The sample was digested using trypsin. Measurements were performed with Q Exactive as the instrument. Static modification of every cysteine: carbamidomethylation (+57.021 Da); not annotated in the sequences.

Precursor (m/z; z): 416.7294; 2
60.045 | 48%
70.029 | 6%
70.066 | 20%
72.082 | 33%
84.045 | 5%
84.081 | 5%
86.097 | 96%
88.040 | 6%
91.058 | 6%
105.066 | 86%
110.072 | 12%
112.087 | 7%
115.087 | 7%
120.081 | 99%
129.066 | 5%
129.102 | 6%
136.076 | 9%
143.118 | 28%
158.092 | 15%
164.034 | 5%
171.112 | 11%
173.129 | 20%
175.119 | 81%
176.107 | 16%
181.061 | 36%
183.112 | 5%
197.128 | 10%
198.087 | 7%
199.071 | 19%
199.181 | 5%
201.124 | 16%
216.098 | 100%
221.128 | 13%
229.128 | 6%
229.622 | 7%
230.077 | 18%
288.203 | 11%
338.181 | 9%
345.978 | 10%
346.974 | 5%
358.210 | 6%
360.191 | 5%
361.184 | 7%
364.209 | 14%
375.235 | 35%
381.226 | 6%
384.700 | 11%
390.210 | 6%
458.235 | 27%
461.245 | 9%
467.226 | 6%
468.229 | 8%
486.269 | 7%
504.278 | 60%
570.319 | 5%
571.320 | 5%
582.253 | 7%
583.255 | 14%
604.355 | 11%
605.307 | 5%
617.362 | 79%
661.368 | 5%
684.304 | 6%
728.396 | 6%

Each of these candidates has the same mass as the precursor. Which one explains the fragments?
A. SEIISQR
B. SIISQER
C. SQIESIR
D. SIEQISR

C, sequence SQIESIR. Matched ions (b and y): 2 for A, 2 for B, 6 for C and 4 for D.

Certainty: 99%
Fragment ions:
216.098 → b2
86.097 → Imm-L/I
175.119 → y1
617.362 → y5
504.278 → y4
60.045 → a1
375.235 → y3
173.129 → int SI-CO
199.071 → b2-NH3
201.124 → int SI
158.092 → y1-NH3
364.209 → y6-H2O++
288.203 → y2
486.269 → y4-H2O
112.087 → Imm-R-NH3
198.087 → b2-H2O
358.210 → y3-NH3
728.396 → y6-NH3
84.045 → Imm-E-H2O
183.112 → int SI-H2O